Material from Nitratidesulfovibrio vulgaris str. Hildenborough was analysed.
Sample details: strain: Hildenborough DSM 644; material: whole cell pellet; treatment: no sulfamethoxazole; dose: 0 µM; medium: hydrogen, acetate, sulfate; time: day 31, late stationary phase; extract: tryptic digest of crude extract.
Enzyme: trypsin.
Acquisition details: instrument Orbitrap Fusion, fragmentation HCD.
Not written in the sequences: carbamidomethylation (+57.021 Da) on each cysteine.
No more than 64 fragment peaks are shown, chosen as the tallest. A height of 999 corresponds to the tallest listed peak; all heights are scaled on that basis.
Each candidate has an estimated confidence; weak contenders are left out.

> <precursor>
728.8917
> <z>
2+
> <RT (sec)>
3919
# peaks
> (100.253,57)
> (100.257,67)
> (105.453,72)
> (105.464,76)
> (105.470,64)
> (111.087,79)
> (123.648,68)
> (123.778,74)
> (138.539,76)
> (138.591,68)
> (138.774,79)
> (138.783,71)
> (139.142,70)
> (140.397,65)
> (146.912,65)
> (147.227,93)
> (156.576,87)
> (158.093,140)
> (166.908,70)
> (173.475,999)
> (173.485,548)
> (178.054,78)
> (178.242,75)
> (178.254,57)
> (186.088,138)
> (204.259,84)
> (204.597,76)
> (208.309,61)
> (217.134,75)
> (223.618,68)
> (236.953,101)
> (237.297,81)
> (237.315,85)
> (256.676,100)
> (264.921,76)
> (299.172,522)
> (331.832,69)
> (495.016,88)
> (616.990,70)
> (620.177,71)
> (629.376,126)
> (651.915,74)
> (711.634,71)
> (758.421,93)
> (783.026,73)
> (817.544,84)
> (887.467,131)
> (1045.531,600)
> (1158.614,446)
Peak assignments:
y6	629.38
y7	758.42
y8	887.47
y10	1045.53
y11	1158.61
b2	186.09
b3	299.17
a2	158.09
Matches: {"NAIISAEEGGINLR": 0.90}
Mods: none
Elemental formula: C61H105N19O22
Precursor error: +0.5 ppm
Backbone bonds with an ion: 6 of 13
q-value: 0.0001
Protein match: Chemotaxis protein PomB (pomB, Q72ED9)
Measured neutral mass: 1455.769 Da